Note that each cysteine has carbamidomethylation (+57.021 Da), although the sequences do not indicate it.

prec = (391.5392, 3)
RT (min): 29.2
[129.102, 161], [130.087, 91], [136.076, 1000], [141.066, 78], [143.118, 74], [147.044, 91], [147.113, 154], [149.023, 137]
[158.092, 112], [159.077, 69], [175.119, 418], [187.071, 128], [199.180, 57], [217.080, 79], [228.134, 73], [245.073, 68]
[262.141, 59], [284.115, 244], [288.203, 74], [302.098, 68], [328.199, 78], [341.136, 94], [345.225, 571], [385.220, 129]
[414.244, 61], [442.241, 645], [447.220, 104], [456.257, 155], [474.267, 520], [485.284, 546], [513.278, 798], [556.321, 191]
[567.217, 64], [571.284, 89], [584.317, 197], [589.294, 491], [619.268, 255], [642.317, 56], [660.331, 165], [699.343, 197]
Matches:
1. RVEGAADEGLR	0.99
Mods: none
Formula: C47H81N17O18
Precursor error: +1.0 ppm
Share of listed intensity explained: 67%
Cleavages seen: 8 of 10
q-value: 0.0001
Peak assignments: b5 513.278, b4 442.241, y3 345.225, a5 485.284, y4 474.267, y5 589.294, y1 175.119, b6 584.317, b7 699.343, a6 556.321, y6 660.331, y4-H2O 456.257, b3 385.220, internal EG 187.071, y1-NH3 158.092, y5-H2O 571.284, y3-NH3 328.199, y2 288.203, internal EG-CO 159.077, internal DEG 302.098, a4 414.244, y6-H2O 642.317

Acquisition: The analysed material came from Bombyx mori. Sample details: material: whole animal; time: egg, freshly laid (white); stage: egg. Digestion was done with trypsin. Peptides were fragmented with HCD and the spectra were recorded on Orbitrap Exploris 480.